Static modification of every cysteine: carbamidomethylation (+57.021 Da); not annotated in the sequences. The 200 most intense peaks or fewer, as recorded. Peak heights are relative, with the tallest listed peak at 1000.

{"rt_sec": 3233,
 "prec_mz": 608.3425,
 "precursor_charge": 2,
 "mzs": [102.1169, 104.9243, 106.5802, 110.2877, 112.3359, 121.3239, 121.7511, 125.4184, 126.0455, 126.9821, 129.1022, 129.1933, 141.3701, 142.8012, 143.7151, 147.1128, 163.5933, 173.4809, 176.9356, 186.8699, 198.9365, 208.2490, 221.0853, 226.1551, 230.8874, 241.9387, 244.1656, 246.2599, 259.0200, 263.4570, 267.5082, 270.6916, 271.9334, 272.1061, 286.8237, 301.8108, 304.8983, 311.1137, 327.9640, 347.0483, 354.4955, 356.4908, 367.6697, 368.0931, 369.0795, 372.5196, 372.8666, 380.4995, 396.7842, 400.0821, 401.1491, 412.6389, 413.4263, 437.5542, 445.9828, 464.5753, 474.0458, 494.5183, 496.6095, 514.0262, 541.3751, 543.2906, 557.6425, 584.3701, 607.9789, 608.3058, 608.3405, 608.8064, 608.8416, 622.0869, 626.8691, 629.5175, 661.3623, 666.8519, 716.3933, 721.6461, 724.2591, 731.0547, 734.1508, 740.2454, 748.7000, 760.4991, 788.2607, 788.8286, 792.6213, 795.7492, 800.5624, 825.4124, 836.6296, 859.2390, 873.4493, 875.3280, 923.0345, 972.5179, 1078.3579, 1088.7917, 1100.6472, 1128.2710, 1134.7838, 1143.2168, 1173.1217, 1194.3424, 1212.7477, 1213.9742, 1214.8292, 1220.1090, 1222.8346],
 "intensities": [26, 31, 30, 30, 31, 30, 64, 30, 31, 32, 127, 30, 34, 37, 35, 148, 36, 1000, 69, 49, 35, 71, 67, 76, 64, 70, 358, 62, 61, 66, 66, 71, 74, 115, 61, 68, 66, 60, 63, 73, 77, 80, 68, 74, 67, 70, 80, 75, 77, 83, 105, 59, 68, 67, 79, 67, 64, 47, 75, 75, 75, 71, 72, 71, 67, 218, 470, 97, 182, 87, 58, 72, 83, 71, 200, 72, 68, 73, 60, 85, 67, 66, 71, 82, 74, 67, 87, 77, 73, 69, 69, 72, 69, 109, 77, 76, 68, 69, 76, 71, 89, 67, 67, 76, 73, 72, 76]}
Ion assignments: y1 +K at 147.1128; y2 +P at 244.1656; b8 at 873.4493; b9 +V at 972.5179; y1-H2O at 129.1022; y2-H2O at 226.1551; b2-NH3 at 272.1061; b3-NH3 at 401.1491; prec++ at 608.3405; prec++ iso1 at 608.8416
Best hit: KCETIIGAVPK - strong, 90%
PTMs: only the fixed ones | Precursor error: +0.9 ppm | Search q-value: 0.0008 | From protein: Thioredoxin M-type, chloroplastic (TRXM, P23400) | Protein positions: 118-128 | Protein's organism: Chlamydomonas reinhardtii | Precursor neutral mass: 1214.670 Da | Order not shown by the fragments: K1-A8

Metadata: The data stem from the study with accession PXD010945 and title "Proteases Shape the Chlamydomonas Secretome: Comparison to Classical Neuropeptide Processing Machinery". Derived from Chlamydomonas reinhardtii. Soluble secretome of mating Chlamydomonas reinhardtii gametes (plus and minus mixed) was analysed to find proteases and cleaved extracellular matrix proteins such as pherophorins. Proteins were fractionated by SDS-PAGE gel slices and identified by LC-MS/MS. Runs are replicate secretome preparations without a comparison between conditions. Experimental condition: material: soluble secretome of mating gametes; extract: SDS-PAGE gel slice, tryptic digest. Digested with trypsin. The instrument was Orbitrap Fusion, and the fragmentation method was HCD.